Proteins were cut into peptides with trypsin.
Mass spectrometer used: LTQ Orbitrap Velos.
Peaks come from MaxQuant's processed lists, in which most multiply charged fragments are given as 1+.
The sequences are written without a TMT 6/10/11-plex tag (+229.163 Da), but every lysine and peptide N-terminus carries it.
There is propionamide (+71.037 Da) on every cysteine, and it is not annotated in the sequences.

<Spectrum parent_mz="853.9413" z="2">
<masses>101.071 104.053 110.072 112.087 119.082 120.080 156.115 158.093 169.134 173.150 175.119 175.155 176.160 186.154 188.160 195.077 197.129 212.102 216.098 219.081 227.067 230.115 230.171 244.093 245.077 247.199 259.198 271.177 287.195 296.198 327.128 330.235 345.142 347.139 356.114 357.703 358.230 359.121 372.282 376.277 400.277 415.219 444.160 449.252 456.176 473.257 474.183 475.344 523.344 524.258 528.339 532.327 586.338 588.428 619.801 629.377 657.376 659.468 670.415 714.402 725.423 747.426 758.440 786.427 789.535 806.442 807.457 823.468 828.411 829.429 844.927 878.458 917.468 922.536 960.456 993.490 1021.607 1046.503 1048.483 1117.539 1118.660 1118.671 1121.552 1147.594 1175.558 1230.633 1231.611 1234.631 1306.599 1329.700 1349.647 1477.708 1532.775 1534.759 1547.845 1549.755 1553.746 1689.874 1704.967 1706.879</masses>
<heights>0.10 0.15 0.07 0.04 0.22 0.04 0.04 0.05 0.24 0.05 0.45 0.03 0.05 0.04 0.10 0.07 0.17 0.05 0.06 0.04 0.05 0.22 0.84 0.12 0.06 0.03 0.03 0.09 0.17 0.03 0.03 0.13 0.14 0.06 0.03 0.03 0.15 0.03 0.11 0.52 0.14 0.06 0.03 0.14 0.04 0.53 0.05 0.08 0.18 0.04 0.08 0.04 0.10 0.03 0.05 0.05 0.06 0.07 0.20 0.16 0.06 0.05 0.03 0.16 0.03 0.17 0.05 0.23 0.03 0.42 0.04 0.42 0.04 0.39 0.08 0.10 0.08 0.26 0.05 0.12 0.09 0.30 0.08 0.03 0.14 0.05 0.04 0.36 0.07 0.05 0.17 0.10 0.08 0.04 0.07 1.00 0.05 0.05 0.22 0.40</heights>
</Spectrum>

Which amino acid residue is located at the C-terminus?
Arginine, R.

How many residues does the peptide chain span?
The peptide is 12 residues long.

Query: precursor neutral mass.
Using (m/z − 1.00728) × 2, the mass is 1705.868 Da.

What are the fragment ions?
175.119 -> y1 | 532.327 -> y4 | 747.426 -> y6 | 878.458 -> y7 | 993.490 -> y8 | 1121.552 -> y9 | 1234.631 -> y10 | 1349.647 -> y11 | 358.230 -> b1 | 473.257 -> b2 | 586.338 -> b3 | 714.402 -> b4 | 829.429 -> b5 | 960.456 -> b6 | 1175.558 -> b8 | 1306.599 -> b9 | 1532.775 -> b11 | 158.093 -> y1-NH3 | 271.177 -> y2-NH3 | 330.235 -> a1 | 844.927 -> parent-H2O^2 | 1706.879 -> parent | 347.139 -> int. MSQ | 101.071 -> imm Q | 104.053 -> imm M | 112.087 -> imm R-NH3 | 230.171 -> cleaved tag

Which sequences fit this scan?
QDLQDMSQMILR 0.99

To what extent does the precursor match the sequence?
Calculation gives m/z 853.9420, hence an error of -0.8 ppm.

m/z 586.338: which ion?
The m/z 586.338 peak is b3, meaning the first 3 residues (QDL), charge 1+.

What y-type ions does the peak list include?
y1, y4, y6, y7, y8, y9, y10 and y11.

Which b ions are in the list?
b1, b2, b3, b4, b5, b6, b8, b9 and b11.